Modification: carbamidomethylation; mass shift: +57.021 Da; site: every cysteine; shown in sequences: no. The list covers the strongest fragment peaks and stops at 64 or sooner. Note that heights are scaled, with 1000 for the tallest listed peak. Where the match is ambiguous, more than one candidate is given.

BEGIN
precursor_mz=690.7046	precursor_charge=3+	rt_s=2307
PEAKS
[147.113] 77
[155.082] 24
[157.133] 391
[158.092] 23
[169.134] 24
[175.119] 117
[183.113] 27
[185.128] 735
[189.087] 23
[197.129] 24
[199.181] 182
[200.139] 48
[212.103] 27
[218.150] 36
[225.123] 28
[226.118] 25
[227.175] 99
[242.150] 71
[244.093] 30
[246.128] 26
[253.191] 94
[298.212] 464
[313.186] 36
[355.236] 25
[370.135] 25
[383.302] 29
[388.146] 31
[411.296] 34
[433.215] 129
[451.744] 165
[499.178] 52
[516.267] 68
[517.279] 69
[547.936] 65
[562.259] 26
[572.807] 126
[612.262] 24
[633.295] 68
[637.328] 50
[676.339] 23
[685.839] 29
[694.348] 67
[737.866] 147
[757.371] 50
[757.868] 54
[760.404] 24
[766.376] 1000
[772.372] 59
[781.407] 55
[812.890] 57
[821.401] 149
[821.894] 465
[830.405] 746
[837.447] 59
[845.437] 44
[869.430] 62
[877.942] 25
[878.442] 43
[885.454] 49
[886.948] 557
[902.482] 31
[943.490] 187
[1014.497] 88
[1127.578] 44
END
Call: ALLLQGSNEIEIRAEGNSR 99%
Modifications: none
Formula: C86H148N28O31
Matched intensity: 86%
From protein: Collagen alpha-1(I) chain (COL1A1, P02452)
Location: 1387-1405
Organism: Homo sapiens
Fragment matches: 157.133 = a(2), 158.092 = y(1)-NH3, 175.119 = y(1), 185.128 = b(2), 199.181 = int LL-CO, 227.175 = int LL, 242.150 = int LQ, 244.093 = int NE, 298.212 = b(3), 355.236 = int LLQ, 383.302 = a(4), 388.146 = int GSNE, 411.296 = b(4), 433.215 = y(4), 451.744 = y(8)++, 516.267 = y(9)++, 562.259 = y(5), 572.807 = y(10)++, 633.295 = y(6), 637.328 = y(11)++, 685.839 = y(12)-NH3++, 694.348 = y(12)++, 737.866 = y(13)++, 757.371 = y(14)-H2O++, 757.868 = y(14)-NH3++, 766.376 = y(14)++, 772.372 = y(7)-NH3, 821.401 = y(15)-H2O++, 821.894 = y(15)-NH3++, 830.405 = y(15)++, 877.942 = y(16)-H2O++, 878.442 = y(16)-NH3++, 885.454 = y(8)-NH3, 886.948 = y(16)++, 902.482 = y(8), 943.490 = y(17)++, 1014.497 = y(9)-NH3, 1127.578 = y(10)-NH3

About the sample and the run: Organism of origin: Homo sapiens. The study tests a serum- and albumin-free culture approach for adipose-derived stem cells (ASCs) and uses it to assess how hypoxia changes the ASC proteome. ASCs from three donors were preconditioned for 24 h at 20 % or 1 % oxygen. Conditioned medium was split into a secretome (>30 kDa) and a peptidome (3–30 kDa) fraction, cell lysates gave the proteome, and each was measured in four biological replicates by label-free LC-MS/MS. Conditions of this sample: strain: primary adipose-derived stem cells; medium: StemPro E8 serum- and albumin-free medium; time: 24 h preconditioning; method: nanoUPLC C18 reversed phase, Q Exactive Plus, positive mode, label-free. The proteins were cleaved with trypsin. The fragmentation method was HCD.